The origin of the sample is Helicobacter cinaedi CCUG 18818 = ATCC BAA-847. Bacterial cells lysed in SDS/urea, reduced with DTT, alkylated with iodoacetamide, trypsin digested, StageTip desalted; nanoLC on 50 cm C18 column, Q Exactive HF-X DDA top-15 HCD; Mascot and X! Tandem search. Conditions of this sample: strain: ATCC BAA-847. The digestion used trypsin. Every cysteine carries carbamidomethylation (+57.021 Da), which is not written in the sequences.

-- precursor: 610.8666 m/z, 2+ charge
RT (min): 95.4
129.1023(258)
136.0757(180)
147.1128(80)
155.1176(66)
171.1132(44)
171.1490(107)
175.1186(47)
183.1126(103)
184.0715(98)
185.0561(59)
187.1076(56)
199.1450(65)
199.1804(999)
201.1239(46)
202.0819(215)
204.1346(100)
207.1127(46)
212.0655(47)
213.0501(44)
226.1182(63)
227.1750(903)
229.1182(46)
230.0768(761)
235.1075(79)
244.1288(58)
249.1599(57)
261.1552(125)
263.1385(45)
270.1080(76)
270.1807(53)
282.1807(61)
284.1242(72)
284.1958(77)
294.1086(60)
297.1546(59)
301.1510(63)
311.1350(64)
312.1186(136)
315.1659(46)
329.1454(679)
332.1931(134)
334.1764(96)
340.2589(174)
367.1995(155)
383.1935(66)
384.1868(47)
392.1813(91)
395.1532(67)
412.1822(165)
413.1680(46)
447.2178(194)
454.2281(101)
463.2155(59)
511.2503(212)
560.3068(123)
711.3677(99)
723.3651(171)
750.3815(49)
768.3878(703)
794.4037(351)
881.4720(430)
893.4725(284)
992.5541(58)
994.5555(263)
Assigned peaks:
147.1128: y1 +K
204.1346: y2 +G
367.1995: y3 +Y
454.2281: y4 +S
511.2503: y5 +G
711.3677: y7 +VT
768.3878: y8 +G
881.4720: y9 +I
994.5555: y10 +I
227.1750: b2 +LI
340.2589: b3 +I
129.1023: y1-H2O
187.1076: y2-NH3
750.3815: y8-H2O
199.1804: a2
171.1132: int IG
183.1126: int VT-H2O
201.1239: int VT
270.1807: int IGV
284.1958: int IIG
315.1659: int GVTG
136.0757: immonium Y
Ranking: {"LIIIGVTGSYGK": "99%"}
PTMs: none
Chemical formula: C57H97N13O16
Monoisotopic mass: 1219.7176 Da
Bonds covered: 9 of 11
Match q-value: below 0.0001
Precursor neutral mass: 1219.719 Da